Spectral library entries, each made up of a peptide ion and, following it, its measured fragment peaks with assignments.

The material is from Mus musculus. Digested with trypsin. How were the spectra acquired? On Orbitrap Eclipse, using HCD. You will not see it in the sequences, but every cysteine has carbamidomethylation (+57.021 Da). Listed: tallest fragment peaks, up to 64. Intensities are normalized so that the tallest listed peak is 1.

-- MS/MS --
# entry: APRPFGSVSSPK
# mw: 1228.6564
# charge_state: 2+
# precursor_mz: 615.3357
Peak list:
86.096 0.22
129.102 0.50 [y1-H2O]
130.086 0.10 [y1-NH3]
136.075 0.07
143.118 0.09
147.113 0.35 [y1]
175.119 0.22
178.053 0.10
181.659 0.09
197.128 0.07
199.180 0.16
201.123 0.09
210.025 0.14
215.139 0.14
226.155 0.22 [y2-H2O]
227.175 0.37
229.119 0.08
243.134 0.18
244.166 1.00 [y2]
258.145 0.17
271.102 0.07
276.156 0.27
288.202 0.07
325.198 0.14 [b3]
331.199 0.14 [y3]
340.259 0.10
389.240 0.25
392.727 0.08
418.228 0.08 [y4]
441.237 0.08 [b9-H2O^2]
469.303 0.07
502.324 0.07
531.291 0.07 [y10^2]
546.951 0.09
551.622 0.52
566.630 0.11
570.629 0.15
576.302 0.16
595.984 0.26
597.325 0.28
606.331 0.25 [prec-H2O^2]
606.822 0.07 [prec-NH3^2]
617.362 0.08
695.365 0.09 [b7-H2O]
713.371 0.13 [b7]
752.428 0.10
761.398 0.11
774.352 0.07
775.353 0.09
784.446 0.19 [a8]
812.440 0.18 [b8]
871.476 0.12 [a9]
874.477 0.13
881.461 0.11 [b9-H2O]
887.447 0.06
899.472 0.19 [b9]
905.474 0.22 [y9]
940.498 0.12
956.492 0.08
958.510 0.68 [a10]
968.495 0.25 [b10-H2O]
986.507 0.62 [b10]
987.540 0.11
1101.567 0.08
Estimated probability: 99%

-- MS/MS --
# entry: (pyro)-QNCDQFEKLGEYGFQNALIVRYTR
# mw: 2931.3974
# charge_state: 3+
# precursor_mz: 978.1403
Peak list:
120.080 0.78 [imm F]
129.102 0.42
133.043 0.09 [imm C(cam)]
136.075 0.11 [imm Y]
159.091 0.11
175.118 0.30 [y1]
181.658 0.27
212.101 0.10
226.081 0.16 [b2]
230.149 0.21
233.164 1.00
240.097 0.31
240.134 0.10
243.108 0.25
257.123 0.11
258.108 0.12
261.159 0.44
342.177 0.13
354.141 0.17
363.200 0.09
368.157 0.10 [int(YGF)]
386.113 0.28 [b3]
390.201 0.15
393.103 0.10
410.129 0.15
453.209 0.11
464.245 0.76
465.174 0.09
482.197 0.12
501.139 0.20 [b4]
518.163 0.11 [int(NCDQ)]
518.258 0.11
579.272 0.37
581.271 0.15
677.366 0.11 [y5-NH3]
678.340 0.37
690.884 0.10 [y11^2]
719.398 0.14 [y12^2]
719.903 0.18 [y12^2+i]
776.273 0.13 [b6]
800.934 0.34 [y13^2]
806.398 0.54
853.419 0.11
865.450 0.12 [y14^2]
893.964 0.93 [y15^2]
917.440 0.24
934.456 0.58
950.507 0.59 [y16^2]
973.520 0.09
1006.029 0.10 [y17-NH3^2]
1014.552 0.41 [y17^2]
1047.541 0.48
1079.072 0.39 [y18^2]
1144.102 0.11 [y19-NH3^2]
1144.603 0.17 [y19-NH3^2+i]
1152.608 0.29 [y19^2]
1160.624 0.40
1199.632 0.16
1208.637 0.13
1263.653 0.13
1289.665 0.31
1337.177 0.10
1475.744 0.42
1704.889 0.15
Estimated probability: 99%

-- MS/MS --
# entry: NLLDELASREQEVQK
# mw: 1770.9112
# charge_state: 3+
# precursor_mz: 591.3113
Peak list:
120.080 0.14
129.102 0.17 [y1-H2O]
130.086 0.05 [y1-NH3]
133.086 0.11
136.075 0.11
143.118 0.08
146.063 0.07
147.112 0.12 [y1]
155.118 0.11
157.134 0.03
159.076 0.10 [int(AS)]
175.119 0.08
178.053 0.29
181.631 0.09
183.113 0.13
199.179 0.05 [int(LL-CO)]
200.139 0.65 [a2]
200.159 0.06
201.122 0.05 [int(LD-CO)]
210.025 0.09
220.292 0.03
227.175 0.03 [int(LL)]
228.134 0.19 [b2]
229.118 0.04 [int(LD)]
240.136 0.04
243.134 0.04 [int(EL)]
244.165 0.09
245.096 0.06
257.161 0.04 [y2-H2O]
258.145 0.12 [y2-NH3]
275.172 0.07 [y2]
293.109 0.04
341.217 0.09 [b3]
347.231 0.05
356.913 0.04
358.168 0.05
374.243 0.04 [y3]
527.320 0.31
537.779 0.11 [y9^2]
545.146 0.05
573.271 0.06
579.959 0.08
594.320 0.15 [y10^2]
620.375 0.04
653.349 0.05
658.846 0.28 [y11^2]
682.345 0.04
707.357 0.05 [y12-H2O^2]
707.856 0.06 [y12-NH3^2]
708.346 0.04
716.357 0.61 [y12^2]
772.901 1.00 [y13^2]
773.054 0.06
777.419 0.04
778.401 0.05
809.415 0.06
834.437 0.23
924.471 0.07
1003.538 0.04
1058.475 0.06
1074.555 0.05 [y9]
1157.533 0.05
1171.567 0.12
1270.631 0.07
Estimated probability: 99%